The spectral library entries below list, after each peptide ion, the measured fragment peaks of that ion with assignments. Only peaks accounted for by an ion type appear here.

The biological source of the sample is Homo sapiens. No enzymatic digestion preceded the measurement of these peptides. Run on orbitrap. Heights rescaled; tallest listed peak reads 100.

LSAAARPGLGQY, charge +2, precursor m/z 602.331
[84.0444]=8 = imm. Q-NH3
[86.0972]=100 = imm. L/I
[101.0717]=12 = imm. Q
[131.0815]=7 = int(SA-CO)
[136.0762]=31 = imm. Y
[159.0766]=9 = int(SA)
[173.1290]=42 = a2
[182.0816]=24 = y1
[183.1135]=37 = b2-H2O
[186.0875]=16 = int(GQ)
[201.1238]=27 = b2
[230.1137]=9 = int(SAA)
[254.1502]=35 = b3-H2O
[272.1600]=10 = b3
[292.1297]=11 = y2-H2O
[293.1134]=14 = y2-NH3
[350.1378]=8 = y3-NH3
[370.2196]=6 = int(AAAR)
[453.2446]=8 = int(PGLGQ)
[542.3394]=6 = a6
[570.3374]=31 = b6
[634.3195]=34 = y6
[724.4080]=7 = b8
[790.4220]=20 = y7
[809.4998]=18 = a9
[837.4999]=15 = b9
[844.4241]=5 = y8-NH3
[861.4590]=49 = y8
[866.5206]=5 = a10
[894.5199]=19 = b10
[932.4921]=51 = y9
[986.5049]=11 = y10-NH3
[994.5746]=12 = a11
[1003.5330]=92 = y10
[1022.5839]=11 = b11
[1072.5518]=6 = y11-H2O
[1073.5443]=8 = y11-NH3
[1090.5654]=54 = y11
Confidence: confident, 99%

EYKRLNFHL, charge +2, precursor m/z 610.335
[86.0964]=26 = imm. L/I
[102.0553]=4 = a1
[110.0721]=53 = imm. H
[120.0811]=13 = imm. F
[132.1026]=4 = y1
[136.0760]=16 = imm. Y
[251.1509]=10 = y2-H2O
[265.1185]=10 = a2
[269.1616]=33 = y2
[416.2324]=6 = y3
[464.2819]=4 = y7(2+)
[530.2756]=4 = y4
[544.7874]=85 = b8(2+)
[545.8124]=7 = y8(2+)
[786.4301]=3 = b6-H2O
[799.4602]=6 = y6
[804.4386]=13 = b6
[923.5118]=33 = a7
[927.5605]=8 = y7
[933.4948]=9 = b7-H2O
[951.5087]=25 = b7
[1070.5588]=100 = b8-H2O
[1088.5696]=4 = b8
Confidence: confident, 99%

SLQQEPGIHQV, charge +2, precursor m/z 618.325
[86.0956]=21 = imm. L/I
[101.0717]=41 = imm. Q
[102.0557]=4 = imm. E
[110.0720]=17 = imm. H
[173.1291]=81 = a2
[201.1241]=26 = b2
[228.1349]=9 = y2-H2O
[229.1183]=7 = y2-NH3
[240.0990]=28 = int(QE-H2O)
[242.1505]=4 = int(LQ)
[246.1461]=8 = y2
[257.1250]=13 = int(QQ)
[258.1094]=7 = int(QE)
[266.1255]=13 = int(HQ)
[325.6852]=12 = y6(2+)
[329.1834]=11 = b3
[368.1584]=8 = int(QQE-H2O)
[383.2048]=44 = y3
[386.1680]=5 = int(QQE)
[405.2252]=18 = int(PGIH)
[457.2413]=4 = b4
[509.2604]=14 = y9-H2O(2+)
[533.2856]=15 = int(PGIHQ)
[553.3112]=8 = y5
[586.2844]=6 = b5
[633.3387]=7 = y6-NH3
[650.3635]=100 = y6
[761.3961]=20 = y7-H2O
[779.4047]=8 = y7
[889.4598]=9 = y8-H2O
[890.4414]=18 = y8-NH3
[907.4609]=8 = y8
[1017.5072]=5 = y9-H2O
[1018.5013]=12 = y9-NH3
[1035.5164]=4 = y9
Confidence: confident, 99%

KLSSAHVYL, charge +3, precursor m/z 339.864
[84.0814]=11 = imm. K-NH3
[86.0970]=67 = imm. L/I
[110.0718]=29 = imm. H
[132.1022]=13 = y1
[136.0760]=34 = imm. Y
[209.1038]=2 = int(AH)
[237.1357]=1 = int(HV)
[242.1874]=1 = b2
[296.1359]=1 = int(SAH)
[304.1638]=7 = b6-NH3(2+)
[308.1725]=1 = int(AHV)
[362.2124]=5 = b7(2+)
[383.1698]=3 = int(SSAH)
[395.2048]=1 = int(SAHV)
[459.2910]=2 = a5
[469.2778]=2 = b5-H2O
[470.2646]=1 = b5-NH3
[487.2884]=15 = b5
[596.3497]=18 = a6
[606.3386]=5 = b6-H2O
[607.3212]=2 = b6-NH3
[624.3480]=100 = b6
[695.4213]=3 = a7
[723.4162]=7 = b7
Confidence: confident, 99%